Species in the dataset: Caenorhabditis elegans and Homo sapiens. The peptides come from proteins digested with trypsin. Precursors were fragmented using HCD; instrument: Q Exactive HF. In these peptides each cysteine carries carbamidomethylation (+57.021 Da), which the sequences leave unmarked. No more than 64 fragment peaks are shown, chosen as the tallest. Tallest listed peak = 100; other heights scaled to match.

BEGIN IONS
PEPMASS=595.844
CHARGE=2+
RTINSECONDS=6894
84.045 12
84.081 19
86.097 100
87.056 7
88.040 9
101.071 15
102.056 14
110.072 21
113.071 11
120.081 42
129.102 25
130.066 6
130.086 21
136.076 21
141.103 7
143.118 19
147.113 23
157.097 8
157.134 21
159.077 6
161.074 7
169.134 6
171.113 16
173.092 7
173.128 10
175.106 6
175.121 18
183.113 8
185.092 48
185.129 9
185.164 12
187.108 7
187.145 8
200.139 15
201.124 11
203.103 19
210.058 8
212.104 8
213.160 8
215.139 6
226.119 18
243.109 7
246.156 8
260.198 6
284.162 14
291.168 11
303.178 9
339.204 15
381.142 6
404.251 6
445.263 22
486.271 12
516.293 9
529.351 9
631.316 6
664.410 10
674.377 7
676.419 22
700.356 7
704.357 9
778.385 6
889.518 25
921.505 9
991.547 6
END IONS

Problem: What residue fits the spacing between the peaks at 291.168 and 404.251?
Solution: Between the peaks lies a gap of 113.083, matching leucine or isoleucine (L/I), for which the residue mass is 113.084.

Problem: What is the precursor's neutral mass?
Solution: Taking the proton mass 1.00728 off the m/z and then multiplying by 2 gives 1189.673 Da.

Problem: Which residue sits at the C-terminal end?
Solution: The residue is lysine (K).

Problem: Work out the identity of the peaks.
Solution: y1 147.113; y3 291.168; y4 404.251; y6 664.410; y8 889.518; y8²⁺ 445.263; b2 203.103; y1-H2O 129.102; y1-NH3 130.086; y2-NH3 187.108; b2-H2O 185.092; b3-H2O 284.162; a2 175.106; internal PQL 339.204; internal PQLF 486.271; Imm-Q-NH3 84.045; Imm-K-NH3 84.081; Imm-L/I 86.097; Imm-Q 101.071; Imm-F 120.081

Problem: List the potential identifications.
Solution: TTVPQLFISGK
ID confidence: secure, 99%

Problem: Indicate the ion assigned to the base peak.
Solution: Assignment for m/z 86.097: Imm-L/I, i.e. the immonium ion of leucine or isoleucine.

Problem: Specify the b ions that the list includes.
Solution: b2.

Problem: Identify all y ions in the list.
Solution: y1, y3, y4, y6 and y8.

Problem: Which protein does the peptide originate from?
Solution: Uncharacterized monothiol glutaredoxin F10D7.3 (F10D7.3, Q19297, Caenorhabditis elegans), residues 97 to 107.